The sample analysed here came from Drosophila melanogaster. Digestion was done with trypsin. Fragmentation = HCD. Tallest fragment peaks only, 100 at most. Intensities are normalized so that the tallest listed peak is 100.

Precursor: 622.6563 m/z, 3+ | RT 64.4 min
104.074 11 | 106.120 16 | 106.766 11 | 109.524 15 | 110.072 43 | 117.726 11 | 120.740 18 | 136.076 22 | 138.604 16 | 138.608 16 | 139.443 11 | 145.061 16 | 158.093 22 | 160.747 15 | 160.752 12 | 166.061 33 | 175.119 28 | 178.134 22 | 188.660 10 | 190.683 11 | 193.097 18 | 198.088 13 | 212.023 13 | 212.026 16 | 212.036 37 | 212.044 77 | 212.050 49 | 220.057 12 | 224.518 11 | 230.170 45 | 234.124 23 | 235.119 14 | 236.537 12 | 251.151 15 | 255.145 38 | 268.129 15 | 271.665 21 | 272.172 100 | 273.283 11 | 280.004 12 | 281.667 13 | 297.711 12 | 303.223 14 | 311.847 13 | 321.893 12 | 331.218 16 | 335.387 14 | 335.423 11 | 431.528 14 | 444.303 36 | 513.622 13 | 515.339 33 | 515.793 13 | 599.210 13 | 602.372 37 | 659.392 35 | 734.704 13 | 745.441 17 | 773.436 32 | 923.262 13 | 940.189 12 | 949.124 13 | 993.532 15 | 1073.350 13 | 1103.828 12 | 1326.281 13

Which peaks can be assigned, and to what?
mz,ion
175.119,y1
272.172,y2
331.218,b1
444.303,b2
515.339,b3
602.372,b4
659.392,b5
773.436,b6
158.093,y1-NH3
255.145,y2-NH3
303.223,a1
745.441,a6
136.076,immonium Y
230.170,intact tag

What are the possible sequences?
(tmt)-TLASGNAGSGSLGYEPR (prob. 99%)

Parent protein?
Otefin (Ote, P20240), residues 358 to 374.